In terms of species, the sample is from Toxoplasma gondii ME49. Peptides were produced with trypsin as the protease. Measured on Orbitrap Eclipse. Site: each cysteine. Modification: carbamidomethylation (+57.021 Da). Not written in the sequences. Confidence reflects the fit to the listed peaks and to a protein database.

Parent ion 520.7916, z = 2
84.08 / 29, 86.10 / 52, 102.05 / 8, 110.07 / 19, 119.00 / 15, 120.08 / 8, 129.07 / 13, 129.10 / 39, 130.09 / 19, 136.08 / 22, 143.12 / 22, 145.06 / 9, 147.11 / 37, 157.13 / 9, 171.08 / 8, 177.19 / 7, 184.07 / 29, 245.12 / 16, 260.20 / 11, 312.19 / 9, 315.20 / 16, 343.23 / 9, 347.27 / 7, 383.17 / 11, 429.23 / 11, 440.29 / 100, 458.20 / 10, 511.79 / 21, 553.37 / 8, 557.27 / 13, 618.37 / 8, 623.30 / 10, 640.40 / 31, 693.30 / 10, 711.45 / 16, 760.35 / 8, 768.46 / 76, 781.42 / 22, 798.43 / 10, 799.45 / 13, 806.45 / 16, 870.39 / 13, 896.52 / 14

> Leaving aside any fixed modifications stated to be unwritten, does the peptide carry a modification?
No.

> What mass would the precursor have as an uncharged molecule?
Neutral mass: 1039.569 Da; formula: (m/z − 1.00728) × 2.

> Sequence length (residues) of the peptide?
Peptide length = 12 residues.

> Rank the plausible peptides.
GSGAGASLPPVK
How sure: confident

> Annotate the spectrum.
y4 440.29
y8 768.46
imm L/I 86.10
y1-18 129.10
y1 147.11
y6 640.40
imm K-17 84.08
b3-18 184.07
precursor-18^2 511.79
y1-17 130.09
y7 711.45
y10 896.52
internal-GA 129.07
b6-18 383.17
y6-17^2 312.19
b2 145.06
y3 343.23
y5 553.37